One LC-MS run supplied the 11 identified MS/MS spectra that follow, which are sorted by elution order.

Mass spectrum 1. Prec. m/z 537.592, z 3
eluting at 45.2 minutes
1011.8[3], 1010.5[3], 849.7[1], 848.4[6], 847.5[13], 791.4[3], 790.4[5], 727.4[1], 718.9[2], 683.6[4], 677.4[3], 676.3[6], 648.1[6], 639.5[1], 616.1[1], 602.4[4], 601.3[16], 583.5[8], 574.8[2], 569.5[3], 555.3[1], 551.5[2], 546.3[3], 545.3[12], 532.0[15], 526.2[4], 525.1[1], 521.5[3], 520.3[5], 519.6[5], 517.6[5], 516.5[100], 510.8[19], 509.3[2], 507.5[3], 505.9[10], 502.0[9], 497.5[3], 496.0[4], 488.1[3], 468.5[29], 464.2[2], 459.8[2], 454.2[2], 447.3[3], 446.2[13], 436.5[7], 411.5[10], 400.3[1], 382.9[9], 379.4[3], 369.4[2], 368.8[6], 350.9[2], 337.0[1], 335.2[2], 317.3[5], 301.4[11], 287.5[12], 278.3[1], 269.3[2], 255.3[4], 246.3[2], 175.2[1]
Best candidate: (tmt)-M(ox)SHYGNMVEAAR, 99%
Chemical formula: C64[13C]4H108N19[15N]O21S2
Intensity explained: 41%
Peaks accounted for:
1011.8[3] (?), 1010.5[3] (y9), 849.7[1] (?), 848.4[6] (y8 iso1), 847.5[13] (y8), 791.4[3] (y7 iso1), 790.4[5] (y7), 727.4[1] (?), 718.9[2] (?), 683.6[4] (?), 677.4[3] (y6 iso1), 676.3[6] (y6), 648.1[6] (?), 639.5[1] (?), 616.1[1] (?), 602.4[4] (b3 iso1), 601.3[16] (b3), 583.5[8] (b8(2+)), 574.8[2] (?), 569.5[3] (?), 555.3[1] (?), 551.5[2] (?), 546.3[3] (y5 iso1), 545.3[12] (y5), 532.0[15] (p-H2O(3+)), 526.2[4] (?), 525.1[1] (?), 521.5[3] (?), 520.3[5] (?), 519.6[5] (?), 517.6[5] (?), 516.5[100] (?), 510.8[19] (?), 509.3[2] (?), 507.5[3] (?), 505.9[10] (y9(2+)), 502.0[9] (?), 497.5[3] (?), 496.0[4] (?), 488.1[3] (?), 468.5[29] (b6(2+)), 464.2[2] (b2), 459.8[2] (?), 454.2[2] (?), 447.3[3] (y4 iso1), 446.2[13] (y4), 436.5[7] (?), 411.5[10] (?), 400.3[1] (?), 382.9[9] (b4(2+)), 379.4[3] (?), 369.4[2] (?), 368.8[6] (?), 350.9[2] (?), 337.0[1] (?), 335.2[2] (?), 317.3[5] (y3), 301.4[11] (b3(2+)), 287.5[12] (?), 278.3[1] (?), 269.3[2] (?), 255.3[4] (?), 246.3[2] (?), 175.2[1] (?)

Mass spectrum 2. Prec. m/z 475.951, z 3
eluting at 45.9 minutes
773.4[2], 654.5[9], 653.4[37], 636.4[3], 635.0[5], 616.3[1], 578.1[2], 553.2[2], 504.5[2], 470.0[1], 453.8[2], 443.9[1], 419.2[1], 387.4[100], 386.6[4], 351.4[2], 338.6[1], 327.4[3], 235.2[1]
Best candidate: (tmt)-K(tmt)ADPHFPR, 90%
Chemical formula: C60[13C]8H106N16[15N]2O15
Intensity explained: 86%
Peaks accounted for:
773.4[2] (?), 654.5[9] (y5 iso1), 653.4[37] (y5), 636.4[3] (y5-NH3), 635.0[5] (?), 616.3[1] (?), 578.1[2] (?), 553.2[2] (?), 504.5[2] (b5(2+)), 470.0[1] (?), 453.8[2] (?), 443.9[1] (?), 419.2[1] (?), 387.4[100] (b3(2+)), 386.6[4] (?), 351.4[2] (?), 338.6[1] (?), 327.4[3] (y5(2+)), 235.2[1] (?)

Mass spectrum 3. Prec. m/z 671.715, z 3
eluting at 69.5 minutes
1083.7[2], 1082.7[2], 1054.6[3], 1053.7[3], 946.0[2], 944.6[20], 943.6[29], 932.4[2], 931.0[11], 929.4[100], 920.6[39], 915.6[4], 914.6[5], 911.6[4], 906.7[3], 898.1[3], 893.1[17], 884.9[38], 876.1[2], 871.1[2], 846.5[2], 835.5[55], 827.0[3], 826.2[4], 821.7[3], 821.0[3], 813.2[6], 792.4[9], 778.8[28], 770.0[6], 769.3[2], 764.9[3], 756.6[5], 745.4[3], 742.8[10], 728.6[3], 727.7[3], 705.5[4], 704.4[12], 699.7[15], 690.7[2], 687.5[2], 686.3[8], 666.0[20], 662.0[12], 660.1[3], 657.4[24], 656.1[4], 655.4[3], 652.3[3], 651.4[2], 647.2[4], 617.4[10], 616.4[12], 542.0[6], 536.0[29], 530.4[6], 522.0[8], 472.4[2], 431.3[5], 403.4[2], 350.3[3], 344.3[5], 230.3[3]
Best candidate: (tmt)-NSVSSPIRPTEGTIVAR, 99%
Chemical formula: C83[13C]4H150N25[15N]O28
Intensity explained: 42%
Peaks accounted for:
1083.7[2] (?), 1082.7[2] (y10-NH3), 1054.6[3] (?), 1053.7[3] (b8-NH3), 946.0[2] (?), 944.6[20] (y9 iso1), 943.6[29] (y9), 932.4[2] (?), 931.0[11] (?), 929.4[100] (?), 920.6[39] (?), 915.6[4] (b7 iso1), 914.6[5] (b7), 911.6[4] (?), 906.7[3] (?), 898.1[3] (?), 893.1[17] (?), 884.9[38] (b15(2+)), 876.1[2] (?), 871.1[2] (?), 846.5[2] (y8), 835.5[55] (?), 827.0[3] (?), 826.2[4] (?), 821.7[3] (?), 821.0[3] (?), 813.2[6] (?), 792.4[9] (y15(2+)), 778.8[28] (b13(2+)), 770.0[6] (?), 769.3[2] (?), 764.9[3] (?), 756.6[5] (?), 745.4[3] (y7), 742.8[10] (y14(2+)), 728.6[3] (?), 727.7[3] (?), 705.5[4] (b5 iso1), 704.4[12] (b5), 699.7[15] (b11(2+)), 690.7[2] (?), 687.5[2] (?), 686.3[8] (b5-H2O), 666.0[20] (p-H2O(3+)), 662.0[12] (?), 660.1[3] (?), 657.4[24] (?), 656.1[4] (?), 655.4[3] (y12(2+)), 652.3[3] (?), 651.4[2] (?), 647.2[4] (?), 617.4[10] (?), 616.4[12] (y6), 542.0[6] (?), 536.0[29] (b8(2+)), 530.4[6] (b3), 522.0[8] (?), 472.4[2] (?), 431.3[5] (b2), 403.4[2] (a2), 350.3[3] (?), 344.3[5] (b1), 230.3[3] (?)

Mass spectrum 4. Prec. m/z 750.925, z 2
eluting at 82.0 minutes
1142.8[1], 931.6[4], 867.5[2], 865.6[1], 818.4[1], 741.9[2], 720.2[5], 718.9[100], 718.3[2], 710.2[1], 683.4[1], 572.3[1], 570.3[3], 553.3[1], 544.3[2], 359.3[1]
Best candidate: (tmt)-EGGVM(ox)VIPAVQR, 90%
Chemical formula: C62[13C]4H114N17[15N]O19S
Intensity explained: 86%
Peaks accounted for:
1142.8[1] (?), 931.6[4] (b7), 867.5[2] (?), 865.6[1] (?), 818.4[1] (b6), 741.9[2] (p-H2O(2+)), 720.2[5] (?), 718.9[100] (b5), 718.3[2] (?), 710.2[1] (?), 683.4[1] (?), 572.3[1] (?), 570.3[3] (y5), 553.3[1] (?), 544.3[2] (?), 359.3[1] (?)

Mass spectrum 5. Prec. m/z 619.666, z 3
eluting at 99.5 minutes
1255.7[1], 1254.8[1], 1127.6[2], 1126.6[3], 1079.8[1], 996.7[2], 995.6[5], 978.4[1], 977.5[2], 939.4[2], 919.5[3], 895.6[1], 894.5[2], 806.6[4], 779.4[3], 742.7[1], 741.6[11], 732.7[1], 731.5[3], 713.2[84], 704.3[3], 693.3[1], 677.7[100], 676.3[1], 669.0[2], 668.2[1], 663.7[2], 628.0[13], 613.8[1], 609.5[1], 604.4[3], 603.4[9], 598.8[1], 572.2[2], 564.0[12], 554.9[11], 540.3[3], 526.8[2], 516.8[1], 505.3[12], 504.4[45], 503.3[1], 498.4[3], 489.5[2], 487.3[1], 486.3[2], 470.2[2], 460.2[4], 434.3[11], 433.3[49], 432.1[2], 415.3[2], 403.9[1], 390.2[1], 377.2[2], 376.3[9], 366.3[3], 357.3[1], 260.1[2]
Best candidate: (tmt)-LTGDYDTMQVAGK(tmt), 99%
Chemical formula: C75[13C]8H135N17[15N]2O26S
Intensity explained: 88%
Peaks accounted for:
1255.7[1] (?), 1254.8[1] (?), 1127.6[2] (b8 iso1), 1126.6[3] (b8), 1079.8[1] (?), 996.7[2] (b7 iso1), 995.6[5] (b7), 978.4[1] (b7-H2O iso1), 977.5[2] (b7-H2O), 939.4[2] (?), 919.5[3] (?), 895.6[1] (b6 iso1), 894.5[2] (b6), 806.6[4] (?), 779.4[3] (b5), 742.7[1] (?), 741.6[11] (b12(2+)), 732.7[1] (?), 731.5[3] (y5), 713.2[84] (b11(2+)), 704.3[3] (?), 693.3[1] (?), 677.7[100] (b10(2+)), 676.3[1] (?), 669.0[2] (?), 668.2[1] (?), 663.7[2] (?), 628.0[13] (b9(2+)), 613.8[1] (?), 609.5[1] (?), 604.4[3] (y4 iso1), 603.4[9] (y4), 598.8[1] (?), 572.2[2] (?), 564.0[12] (b8(2+)), 554.9[11] (b8-H2O(2+)), 540.3[3] (?), 526.8[2] (?), 516.8[1] (?), 505.3[12] (y3 iso1), 504.4[45] (y3), 503.3[1] (?), 498.4[3] (b7(2+)), 489.5[2] (?), 487.3[1] (?), 486.3[2] (?), 470.2[2] (?), 460.2[4] (?), 434.3[11] (y2 iso1), 433.3[49] (y2), 432.1[2] (?), 415.3[2] (?), 403.9[1] (?), 390.2[1] (?), 377.2[2] (y1 iso1), 376.3[9] (y1), 366.3[3] (y5(2+)), 357.3[1] (?), 260.1[2] (?)

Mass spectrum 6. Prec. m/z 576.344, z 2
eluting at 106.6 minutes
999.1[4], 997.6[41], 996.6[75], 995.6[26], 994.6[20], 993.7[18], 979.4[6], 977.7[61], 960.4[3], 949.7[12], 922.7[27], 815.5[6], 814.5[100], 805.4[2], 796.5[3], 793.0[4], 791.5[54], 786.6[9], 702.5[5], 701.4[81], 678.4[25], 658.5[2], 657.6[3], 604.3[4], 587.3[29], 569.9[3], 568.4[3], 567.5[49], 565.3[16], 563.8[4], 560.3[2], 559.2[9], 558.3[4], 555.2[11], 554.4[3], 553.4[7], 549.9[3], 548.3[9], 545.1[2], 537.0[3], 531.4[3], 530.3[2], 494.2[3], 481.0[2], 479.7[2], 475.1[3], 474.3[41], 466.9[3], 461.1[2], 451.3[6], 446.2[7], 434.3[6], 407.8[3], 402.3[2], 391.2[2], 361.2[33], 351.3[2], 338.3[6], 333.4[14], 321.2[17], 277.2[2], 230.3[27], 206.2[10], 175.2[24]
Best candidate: (tmt)-MLINLYR, 99%
Chemical formula: C50[13C]4H91N12[15N]O12S
Intensity explained: 62%
Peaks accounted for:
999.1[4] (?), 997.6[41] (?), 996.6[75] (?), 995.6[26] (?), 994.6[20] (?), 993.7[18] (?), 979.4[6] (?), 977.7[61] (b6), 960.4[3] (?), 949.7[12] (?), 922.7[27] (?), 815.5[6] (b5 iso1), 814.5[100] (b5), 805.4[2] (?), 796.5[3] (b5-H2O), 793.0[4] (?), 791.5[54] (y6), 786.6[9] (a5), 702.5[5] (b4 iso1), 701.4[81] (b4), 678.4[25] (y5), 658.5[2] (?), 657.6[3] (?), 604.3[4] (?), 587.3[29] (b3), 569.9[3] (?), 568.4[3] (?), 567.5[49] (p-H2O(2+)), 565.3[16] (y4), 563.8[4] (?), 560.3[2] (?), 559.2[9] (?), 558.3[4] (?), 555.2[11] (?), 554.4[3] (?), 553.4[7] (?), 549.9[3] (?), 548.3[9] (y4-NH3), 545.1[2] (?), 537.0[3] (?), 531.4[3] (?), 530.3[2] (?), 494.2[3] (?), 481.0[2] (?), 479.7[2] (?), 475.1[3] (b2 iso1), 474.3[41] (b2), 466.9[3] (?), 461.1[2] (?), 451.3[6] (y3), 446.2[7] (a2), 434.3[6] (y3-NH3), 407.8[3] (?), 402.3[2] (?), 391.2[2] (?), 361.2[33] (b1), 351.3[2] (?), 338.3[6] (y2), 333.4[14] (a1), 321.2[17] (y2-NH3), 277.2[2] (?), 230.3[27] (?), 206.2[10] (?), 175.2[24] (y1)

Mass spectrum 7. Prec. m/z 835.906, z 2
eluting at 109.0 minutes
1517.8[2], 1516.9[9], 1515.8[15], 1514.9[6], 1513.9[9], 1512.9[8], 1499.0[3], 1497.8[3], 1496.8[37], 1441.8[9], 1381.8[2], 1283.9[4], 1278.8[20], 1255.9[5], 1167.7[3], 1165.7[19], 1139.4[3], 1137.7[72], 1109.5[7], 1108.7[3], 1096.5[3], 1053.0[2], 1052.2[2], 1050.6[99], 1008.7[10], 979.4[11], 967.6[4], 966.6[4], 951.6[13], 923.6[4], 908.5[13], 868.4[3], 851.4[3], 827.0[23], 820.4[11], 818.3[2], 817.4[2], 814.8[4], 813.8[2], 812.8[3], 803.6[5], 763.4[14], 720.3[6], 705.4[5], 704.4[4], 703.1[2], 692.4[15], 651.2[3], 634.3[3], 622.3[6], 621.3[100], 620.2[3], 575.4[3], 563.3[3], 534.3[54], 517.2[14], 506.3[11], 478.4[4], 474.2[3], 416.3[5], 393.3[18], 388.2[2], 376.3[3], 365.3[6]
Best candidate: (tmt)-YLDAAGMGEPFDR, 99%
Chemical formula: C71[13C]4H112N17[15N]O23S
Intensity explained: 77%
Peaks accounted for:
1517.8[2] (?), 1516.9[9] (?), 1515.8[15] (?), 1514.9[6] (?), 1513.9[9] (?), 1512.9[8] (?), 1499.0[3] (?), 1497.8[3] (b12 iso1), 1496.8[37] (b12), 1441.8[9] (?), 1381.8[2] (b11), 1283.9[4] (?), 1278.8[20] (y12), 1255.9[5] (?), 1167.7[3] (?), 1165.7[19] (y11), 1139.4[3] (?), 1137.7[72] (b9), 1109.5[7] (?), 1108.7[3] (?), 1096.5[3] (?), 1053.0[2] (?), 1052.2[2] (?), 1050.6[99] (y10), 1008.7[10] (b8), 979.4[11] (y9), 967.6[4] (?), 966.6[4] (?), 951.6[13] (b7), 923.6[4] (a7), 908.5[13] (y8), 868.4[3] (?), 851.4[3] (y7), 827.0[23] (p-H2O(2+)), 820.4[11] (b6), 818.3[2] (?), 817.4[2] (?), 814.8[4] (?), 813.8[2] (?), 812.8[3] (?), 803.6[5] (?), 763.4[14] (b5), 720.3[6] (y6), 705.4[5] (?), 704.4[4] (?), 703.1[2] (?), 692.4[15] (b4), 651.2[3] (?), 634.3[3] (?), 622.3[6] (b3 iso1), 621.3[100] (b3), 620.2[3] (?), 575.4[3] (?), 563.3[3] (?), 534.3[54] (y4), 517.2[14] (?), 506.3[11] (b2), 478.4[4] (a2), 474.2[3] (?), 416.3[5] (?), 393.3[18] (b1), 388.2[2] (?), 376.3[3] (?), 365.3[6] (a1)

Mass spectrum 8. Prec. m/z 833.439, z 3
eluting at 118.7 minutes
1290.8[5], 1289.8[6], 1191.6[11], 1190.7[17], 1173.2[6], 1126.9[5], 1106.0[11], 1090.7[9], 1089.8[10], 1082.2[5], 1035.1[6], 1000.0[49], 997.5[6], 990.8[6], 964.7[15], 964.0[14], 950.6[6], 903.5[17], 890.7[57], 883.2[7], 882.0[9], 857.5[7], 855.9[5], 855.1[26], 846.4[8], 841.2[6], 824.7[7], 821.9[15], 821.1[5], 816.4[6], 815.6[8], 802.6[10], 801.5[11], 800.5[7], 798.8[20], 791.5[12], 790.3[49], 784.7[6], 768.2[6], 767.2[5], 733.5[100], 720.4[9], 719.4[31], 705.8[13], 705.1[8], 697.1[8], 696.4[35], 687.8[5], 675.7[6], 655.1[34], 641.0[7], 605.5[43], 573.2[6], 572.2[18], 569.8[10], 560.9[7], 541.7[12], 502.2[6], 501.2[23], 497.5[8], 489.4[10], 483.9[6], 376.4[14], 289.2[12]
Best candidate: (tmt)-VLATGEGHSGAVTWLAFAPDNR, 99%
Chemical formula: C109[13C]4H173N30[15N]O33
Intensity explained: 60%
Peaks accounted for:
1290.8[5] (y11 iso1), 1289.8[6] (y11), 1191.6[11] (y10 iso1), 1190.7[17] (y10), 1173.2[6] (?), 1126.9[5] (?), 1106.0[11] (b20(2+)), 1090.7[9] (?), 1089.8[10] (?), 1082.2[5] (?), 1035.1[6] (?), 1000.0[49] (b18(2+)), 997.5[6] (?), 990.8[6] (?), 964.7[15] (?), 964.0[14] (b17(2+)), 950.6[6] (?), 903.5[17] (y8), 890.7[57] (b16(2+)), 883.2[7] (?), 882.0[9] (b16-H2O(2+) or b16-NH3(2+)), 857.5[7] (b7), 855.9[5] (?), 855.1[26] (b15(2+)), 846.4[8] (?), 841.2[6] (?), 824.7[7] (?), 821.9[15] (y15(2+)), 821.1[5] (?), 816.4[6] (?), 815.6[8] (?), 802.6[10] (?), 801.5[11] (?), 800.5[7] (b6), 798.8[20] (b14(2+)), 791.5[12] (?), 790.3[49] (y7), 784.7[6] (?), 768.2[6] (?), 767.2[5] (?), 733.5[100] (?), 720.4[9] (y6 iso1), 719.4[31] (y6), 705.8[13] (b13(2+)), 705.1[8] (?), 697.1[8] (?), 696.4[35] (b13-H2O(2+)), 687.8[5] (?), 675.7[6] (?), 655.1[34] (b12(2+)), 641.0[7] (?), 605.5[43] (b11(2+)), 573.2[6] (y5 iso1), 572.2[18] (y5), 569.8[10] (b10(2+)), 560.9[7] (?), 541.7[12] (?), 502.2[6] (y4 iso1), 501.2[23] (y4), 497.5[8] (?), 489.4[10] (?), 483.9[6] (?), 376.4[14] (?), 289.2[12] (y2)

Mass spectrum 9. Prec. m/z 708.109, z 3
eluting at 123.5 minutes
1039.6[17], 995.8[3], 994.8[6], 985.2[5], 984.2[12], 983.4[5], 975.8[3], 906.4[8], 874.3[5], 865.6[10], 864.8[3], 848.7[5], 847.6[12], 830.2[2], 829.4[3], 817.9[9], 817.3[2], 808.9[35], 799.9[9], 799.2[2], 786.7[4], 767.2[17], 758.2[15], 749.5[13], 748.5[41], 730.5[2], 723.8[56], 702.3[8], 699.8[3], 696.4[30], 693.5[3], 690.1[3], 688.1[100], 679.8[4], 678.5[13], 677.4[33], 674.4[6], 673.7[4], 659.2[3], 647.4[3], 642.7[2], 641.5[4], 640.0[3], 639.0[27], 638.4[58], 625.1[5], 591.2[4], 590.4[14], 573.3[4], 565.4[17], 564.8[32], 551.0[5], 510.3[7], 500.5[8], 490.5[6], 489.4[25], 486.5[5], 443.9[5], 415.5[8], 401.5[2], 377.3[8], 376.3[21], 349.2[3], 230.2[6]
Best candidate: (tmt)-K(tmt)IEGLEFVASTLK(tmt), 99%
Chemical formula: C90[13C]12H171N18[15N]3O26
Intensity explained: 66%
Peaks accounted for:
1039.6[17] (?), 995.8[3] (y7 iso1), 994.8[6] (y7), 985.2[5] (?), 984.2[12] (?), 983.4[5] (?), 975.8[3] (?), 906.4[8] (?), 874.3[5] (b12(2+)), 865.6[10] (?), 864.8[3] (?), 848.7[5] (y6 iso1), 847.6[12] (y6), 830.2[2] (?), 829.4[3] (?), 817.9[9] (b11(2+)), 817.3[2] (?), 808.9[35] (?), 799.9[9] (?), 799.2[2] (?), 786.7[4] (?), 767.2[17] (b10(2+)), 758.2[15] (b10-H2O(2+)), 749.5[13] (y5 iso1), 748.5[41] (y5), 730.5[2] (y5-H2O), 723.8[56] (b9(2+)), 702.3[8] (p-H2O(3+)), 699.8[3] (?), 696.4[30] (?), 693.5[3] (?), 690.1[3] (?), 688.1[100] (b8(2+)), 679.8[4] (?), 678.5[13] (y4 iso1), 677.4[33] (y4), 674.4[6] (?), 673.7[4] (?), 659.2[3] (?), 647.4[3] (y10(2+)), 642.7[2] (?), 641.5[4] (?), 640.0[3] (?), 639.0[27] (?), 638.4[58] (b7(2+)), 625.1[5] (?), 591.2[4] (y3 iso1), 590.4[14] (y3), 573.3[4] (?), 565.4[17] (?), 564.8[32] (b6(2+)), 551.0[5] (?), 510.3[7] (?), 500.5[8] (b5(2+)), 490.5[6] (y2 iso1), 489.4[25] (y2), 486.5[5] (?), 443.9[5] (b4(2+)), 415.5[8] (b3(2+) or y6-H2O(2+)), 401.5[2] (?), 377.3[8] (?), 376.3[21] (y1), 349.2[3] (?), 230.2[6] (?)

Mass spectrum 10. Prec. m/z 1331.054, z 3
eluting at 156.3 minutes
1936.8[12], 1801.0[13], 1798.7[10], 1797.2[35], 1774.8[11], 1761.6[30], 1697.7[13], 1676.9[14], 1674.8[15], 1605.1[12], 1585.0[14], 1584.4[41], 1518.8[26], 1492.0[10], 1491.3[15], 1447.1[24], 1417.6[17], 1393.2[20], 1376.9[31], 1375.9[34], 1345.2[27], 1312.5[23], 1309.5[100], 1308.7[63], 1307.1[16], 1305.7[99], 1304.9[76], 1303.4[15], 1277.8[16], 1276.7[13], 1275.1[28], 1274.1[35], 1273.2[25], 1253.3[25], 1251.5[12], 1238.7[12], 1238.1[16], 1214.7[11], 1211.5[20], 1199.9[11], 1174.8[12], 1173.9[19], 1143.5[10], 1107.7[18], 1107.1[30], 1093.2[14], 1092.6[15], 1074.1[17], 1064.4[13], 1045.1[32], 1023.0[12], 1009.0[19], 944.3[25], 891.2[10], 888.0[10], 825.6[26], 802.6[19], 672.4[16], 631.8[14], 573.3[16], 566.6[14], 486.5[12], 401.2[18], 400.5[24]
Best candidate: (tmt)-VAGHLNTIVEQVIATQIEAEQAAAPTPALPEGAAPAGR, 90%
Chemical formula: C172[13C]4H289N48[15N]O56
Intensity explained: 31%
Peaks accounted for:
1936.8[12] (?), 1801.0[13] (?), 1798.7[10] (?), 1797.2[35] (?), 1774.8[11] (?), 1761.6[30] (?), 1697.7[13] (?), 1676.9[14] (?), 1674.8[15] (?), 1605.1[12] (?), 1585.0[14] (?), 1584.4[41] (b29(2+)), 1518.8[26] (?), 1492.0[10] (?), 1491.3[15] (?), 1447.1[24] (y16), 1417.6[17] (?), 1393.2[20] (b25(2+)), 1376.9[31] (y15 iso1), 1375.9[34] (y15), 1345.2[27] (?), 1312.5[23] (?), 1309.5[100] (?), 1308.7[63] (b23(2+)), 1307.1[16] (?), 1305.7[99] (?), 1304.9[76] (y14), 1303.4[15] (?), 1277.8[16] (?), 1276.7[13] (?), 1275.1[28] (?), 1274.1[35] (?), 1273.2[25] (b22(2+)), 1253.3[25] (?), 1251.5[12] (y26(2+)), 1238.7[12] (?), 1238.1[16] (b21(2+)), 1214.7[11] (?), 1211.5[20] (?), 1199.9[11] (?), 1174.8[12] (?), 1173.9[19] (b20(2+)), 1143.5[10] (?), 1107.7[18] (?), 1107.1[30] (?), 1093.2[14] (?), 1092.6[15] (?), 1074.1[17] (b18(2+)), 1064.4[13] (?), 1045.1[32] (?), 1023.0[12] (?), 1009.0[19] (?), 944.3[25] (?), 891.2[10] (?), 888.0[10] (?), 825.6[26] (y9), 802.6[19] (b13(2+)), 672.4[16] (?), 631.8[14] (?), 573.3[16] (?), 566.6[14] (?), 486.5[12] (?), 401.2[18] (?), 400.5[24] (b2 or y4)

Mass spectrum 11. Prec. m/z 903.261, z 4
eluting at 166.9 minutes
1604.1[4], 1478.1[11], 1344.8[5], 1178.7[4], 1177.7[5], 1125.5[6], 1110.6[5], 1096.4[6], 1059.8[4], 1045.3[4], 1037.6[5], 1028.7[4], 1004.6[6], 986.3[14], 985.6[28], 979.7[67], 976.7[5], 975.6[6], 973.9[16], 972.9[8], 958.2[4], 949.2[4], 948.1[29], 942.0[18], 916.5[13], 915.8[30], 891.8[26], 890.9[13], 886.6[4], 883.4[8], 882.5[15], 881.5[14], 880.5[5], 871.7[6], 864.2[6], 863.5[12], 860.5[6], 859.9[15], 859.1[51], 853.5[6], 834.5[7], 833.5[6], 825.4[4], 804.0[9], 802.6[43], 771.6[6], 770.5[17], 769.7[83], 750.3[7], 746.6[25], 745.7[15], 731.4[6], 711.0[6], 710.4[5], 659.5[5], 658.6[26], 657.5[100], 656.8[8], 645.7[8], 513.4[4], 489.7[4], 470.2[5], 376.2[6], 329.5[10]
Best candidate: (tmt)-TALDC(cam)GQAMLEAIILDQPPK(tmt)DTIPALK(tmt), 99%
Chemical formula: C152[13C]12H276N35[15N]3O47S2
Intensity explained: 47%
Peaks accounted for:
1604.1[4] (?), 1478.1[11] (?), 1344.8[5] (?), 1178.7[4] (b9 iso1), 1177.7[5] (b9), 1125.5[6] (?), 1110.6[5] (?), 1096.4[6] (y16(2+)), 1059.8[4] (?), 1045.3[4] (?), 1037.6[5] (?), 1028.7[4] (?), 1004.6[6] (?), 986.3[14] (?), 985.6[28] (?), 979.7[67] (?), 976.7[5] (?), 975.6[6] (b7), 973.9[16] (?), 972.9[8] (b16(2+)), 958.2[4] (?), 949.2[4] (?), 948.1[29] (y13(2+)), 942.0[18] (?), 916.5[13] (?), 915.8[30] (b15(2+)), 891.8[26] (?), 890.9[13] (?), 886.6[4] (?), 883.4[8] (?), 882.5[15] (?), 881.5[14] (?), 880.5[5] (?), 871.7[6] (y6), 864.2[6] (?), 863.5[12] (?), 860.5[6] (?), 859.9[15] (?), 859.1[51] (b14(2+)), 853.5[6] (y6-H2O), 834.5[7] (?), 833.5[6] (y11(2+)), 825.4[4] (?), 804.0[9] (?), 802.6[43] (b13(2+)), 771.6[6] (?), 770.5[17] (?), 769.7[83] (y10(2+)), 750.3[7] (?), 746.6[25] (?), 745.7[15] (?), 731.4[6] (?), 711.0[6] (?), 710.4[5] (?), 659.5[5] (?), 658.6[26] (y4 iso1), 657.5[100] (y4), 656.8[8] (?), 645.7[8] (?), 513.4[4] (?), 489.7[4] (?), 470.2[5] (?), 376.2[6] (y1), 329.5[10] (y4(2+))

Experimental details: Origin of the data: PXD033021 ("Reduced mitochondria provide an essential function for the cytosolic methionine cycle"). Organism of origin: Paratrimastix pyriformis. Recorded for this sample: material: cells; tmt channels: differential centrifugation subcellular fractions (LOPIT). Proteolysis: trypsin. Spectra were recorded on Orbitrap Fusion using CID fragmentation. MS2 resolution: low (0.5 m/z tolerance).